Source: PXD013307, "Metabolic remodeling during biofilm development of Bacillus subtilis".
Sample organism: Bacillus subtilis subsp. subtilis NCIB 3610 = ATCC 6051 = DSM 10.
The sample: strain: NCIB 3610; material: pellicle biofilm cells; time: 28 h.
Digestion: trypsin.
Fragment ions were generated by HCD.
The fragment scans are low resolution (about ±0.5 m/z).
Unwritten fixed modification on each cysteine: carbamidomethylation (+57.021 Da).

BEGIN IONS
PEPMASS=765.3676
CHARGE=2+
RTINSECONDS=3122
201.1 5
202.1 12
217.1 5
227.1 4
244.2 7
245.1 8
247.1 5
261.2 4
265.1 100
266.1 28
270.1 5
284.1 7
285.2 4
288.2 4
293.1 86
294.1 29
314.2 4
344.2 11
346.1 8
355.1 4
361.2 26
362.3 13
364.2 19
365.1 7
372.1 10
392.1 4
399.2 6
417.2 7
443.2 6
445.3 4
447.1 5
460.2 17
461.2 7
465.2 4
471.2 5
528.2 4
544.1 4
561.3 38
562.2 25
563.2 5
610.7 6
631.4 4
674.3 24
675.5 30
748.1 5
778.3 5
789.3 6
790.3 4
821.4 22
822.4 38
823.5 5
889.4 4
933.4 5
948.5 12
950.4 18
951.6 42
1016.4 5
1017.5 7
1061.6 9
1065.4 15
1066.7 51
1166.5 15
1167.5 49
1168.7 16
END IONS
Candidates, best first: {"YEATDEFLTVWR": 0.99}
Formula: C71H100N16O22
Theoretical neutral mass: 1528.7198 Da
Mass error: +0.5 ppm
Share of listed intensity explained: 45%
Source protein: Alkanesulfonate monooxygenase (ssuD, P40402)
Protein's organism: Bacillus subtilis
Neutral mass: 1528.721 Da
Residues whose order the peaks leave open: Y1-E2, W11-R12
Peak annotations:
a2 265.1
b2 293.1
y2-NH3 344.2
b3-H2O 346.1
y2 361.2
b3 364.2
y3-NH3 443.2
b4-H2O 447.1
y3 460.2
b4 465.2
y4-NH3 544.1
y4 561.3
y5 674.3
y6 821.4
y7-NH3 933.4
y7 950.4
y8 1065.4
y9 1166.5